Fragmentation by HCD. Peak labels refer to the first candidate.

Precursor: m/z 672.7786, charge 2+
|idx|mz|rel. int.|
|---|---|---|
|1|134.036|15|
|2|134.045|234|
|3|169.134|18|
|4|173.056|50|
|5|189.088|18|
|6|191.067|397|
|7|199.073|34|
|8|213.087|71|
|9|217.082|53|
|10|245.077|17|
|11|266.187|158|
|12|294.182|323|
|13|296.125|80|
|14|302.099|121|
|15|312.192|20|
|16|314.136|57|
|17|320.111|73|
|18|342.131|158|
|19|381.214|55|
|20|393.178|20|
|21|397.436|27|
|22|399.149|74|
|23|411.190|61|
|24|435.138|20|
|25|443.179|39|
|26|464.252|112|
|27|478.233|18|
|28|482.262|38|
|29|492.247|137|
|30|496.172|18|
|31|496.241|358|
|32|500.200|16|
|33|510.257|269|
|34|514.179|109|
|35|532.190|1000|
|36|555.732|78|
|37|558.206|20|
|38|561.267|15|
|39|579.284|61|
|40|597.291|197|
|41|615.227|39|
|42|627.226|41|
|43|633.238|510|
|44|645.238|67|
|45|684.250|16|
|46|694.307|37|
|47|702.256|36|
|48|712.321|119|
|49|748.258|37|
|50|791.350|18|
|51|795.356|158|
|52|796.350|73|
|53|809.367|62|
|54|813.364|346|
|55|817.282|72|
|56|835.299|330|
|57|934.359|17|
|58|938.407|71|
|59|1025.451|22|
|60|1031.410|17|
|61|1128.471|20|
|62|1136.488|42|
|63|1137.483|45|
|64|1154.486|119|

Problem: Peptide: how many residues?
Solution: 13 residues long.

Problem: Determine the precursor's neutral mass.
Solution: M = (m/z − 1.00728) × 2 = 1343.543 Da.

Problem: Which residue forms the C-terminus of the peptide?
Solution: Aspartate [D].

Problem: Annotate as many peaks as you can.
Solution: {"y(1) +D": 134.045, "y(2) +G": 191.067, "y(3) +E": 320.111, "y(4) +D": 435.138, "y(5) +P": 532.190, "y(6) +T": 633.238, "y(7) +D": 748.258, "y(8) +S": 835.299, "y(9) +V": 934.359, "y(10) +P": 1031.410, "y(11) +P": 1128.471, "b(2) +ES": 217.082, "b(3) +P": 314.136, "b(4) +P": 411.190, "b(5) +V": 510.257, "b(6) +S": 597.291, "b(7) +D": 712.321, "b(8) +T": 813.364, "b(10) +PD": 1025.451, "b(11) +E": 1154.486, "y(2)-H2O": 173.056, "y(3)-H2O": 302.099, "y(5)-H2O": 514.179, "y(6)-H2O": 615.227, "y(8)-H2O": 817.282, "b(2)-H2O": 199.073, "b(3)-H2O": 296.125, "b(4)-H2O": 393.178, "b(5)-H2O": 492.247, "b(6)-H2O": 579.284, "b(7)-H2O": 694.307, "b(8)-H2O": 795.356, "b(11)-H2O": 1136.488, "a(2)": 189.088, "a(5)": 482.262, "PD internal": 213.087, "DE internal": 245.077, "PPV internal": 294.182, "PDE internal": 342.131, "SPPV internal": 381.214, "PDEG internal": 399.149, "TPDE internal": 443.179, "PPVSD internal": 496.241, "b(11)-H2O M+1": 1137.483}

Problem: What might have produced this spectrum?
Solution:
1) ESPPVSDTPDEGD	99%

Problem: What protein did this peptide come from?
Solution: DNA-binding protein Ikaros (IKZF1, Q13422), residues 16 to 28.